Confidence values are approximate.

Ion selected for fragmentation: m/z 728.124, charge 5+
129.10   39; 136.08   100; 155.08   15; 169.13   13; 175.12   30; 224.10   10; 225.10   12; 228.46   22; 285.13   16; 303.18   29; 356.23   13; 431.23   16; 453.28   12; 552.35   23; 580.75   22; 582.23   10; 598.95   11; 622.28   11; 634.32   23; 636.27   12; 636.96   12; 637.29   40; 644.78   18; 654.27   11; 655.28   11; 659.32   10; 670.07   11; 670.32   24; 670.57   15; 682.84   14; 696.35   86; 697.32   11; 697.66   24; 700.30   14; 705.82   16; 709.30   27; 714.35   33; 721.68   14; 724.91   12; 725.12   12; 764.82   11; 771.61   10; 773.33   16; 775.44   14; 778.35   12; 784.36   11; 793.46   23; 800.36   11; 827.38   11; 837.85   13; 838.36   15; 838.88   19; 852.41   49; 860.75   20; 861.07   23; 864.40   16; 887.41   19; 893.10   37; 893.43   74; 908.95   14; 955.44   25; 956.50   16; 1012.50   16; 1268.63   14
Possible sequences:
- HFYTFTNEHHRETYVEQEQGENANDRNDR 0.90
Elemental formula: C153H218N50O55
Monoisotopic mass: 3635.5799 Da
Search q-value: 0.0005
Source protein: Exosome complex exonuclease RRP44 (DIS3, Q9Y2L1)
Location: 119-147
Observed mass: 3635.584 Da
Fragment matches:
imm. Y	136.08
y1	175.12
b2	285.13
y10^2	580.75
y11-NH3^2	636.27
y11^2	644.78
y12-H2O^2	700.30
y12^2	709.30
y13-NH3^2	764.82
y13^2	773.33
b12^2	800.36
y14^2	837.85

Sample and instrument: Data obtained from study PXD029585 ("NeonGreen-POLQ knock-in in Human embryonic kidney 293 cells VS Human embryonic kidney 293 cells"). Organism: Homo sapiens. Experimental condition: strain: HEK-293T; material: nuclear extract; extract: mNeonGreen-Trap immunoprecipitation. enzyme=trypsin. The measurements used Orbitrap Exploris 480 as the mass spectrometer and HCD for fragmentation.